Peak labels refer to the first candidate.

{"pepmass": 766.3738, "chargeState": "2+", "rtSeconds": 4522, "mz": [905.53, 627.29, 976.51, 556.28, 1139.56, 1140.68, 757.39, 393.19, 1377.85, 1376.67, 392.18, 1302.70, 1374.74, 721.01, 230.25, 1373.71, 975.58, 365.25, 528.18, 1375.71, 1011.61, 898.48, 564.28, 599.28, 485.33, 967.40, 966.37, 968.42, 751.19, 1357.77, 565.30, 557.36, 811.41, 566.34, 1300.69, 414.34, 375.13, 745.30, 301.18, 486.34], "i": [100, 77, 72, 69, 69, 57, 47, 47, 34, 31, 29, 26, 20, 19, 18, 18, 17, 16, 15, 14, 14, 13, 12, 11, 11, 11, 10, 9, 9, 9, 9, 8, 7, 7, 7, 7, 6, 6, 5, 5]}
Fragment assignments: 905.53 -> y8, 627.29 -> b3, 976.51 -> y9, 556.28 -> b2, 1139.56 -> y10, 757.39 -> precursor-H2O²⁺, 393.19 -> b1, 392.18 -> y3, 365.25 -> a1, 528.18 -> a2, 1011.61 -> b7, 898.48 -> b6, 599.28 -> a3, 1357.77 -> b10, 557.36 -> b2 iso1, 811.41 -> b5, 1300.69 -> b9, 375.13 -> y3-NH3
ID: [TMT6plex]-YYAPSSLEC[Carbamidomethyl]GR (99%)
PTMs: a TMT 6/10/11-plex tag on the N-terminus and carbamidomethylation on C9
Precursor mass error: -0.6 ppm
Intensity explained: 64%
Neutral mass: 1530.733 Da

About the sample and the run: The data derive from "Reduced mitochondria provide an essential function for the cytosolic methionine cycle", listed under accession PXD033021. Material from Paratrimastix pyriformis was analysed. The sample: material: cells; tmt channels: differential centrifugation subcellular fractions (LOPIT). Protein digestion was performed with trypsin. How were the spectra acquired? On Orbitrap Fusion, using CID. Fragments were measured at unit resolution, so match them within 0.5 m/z.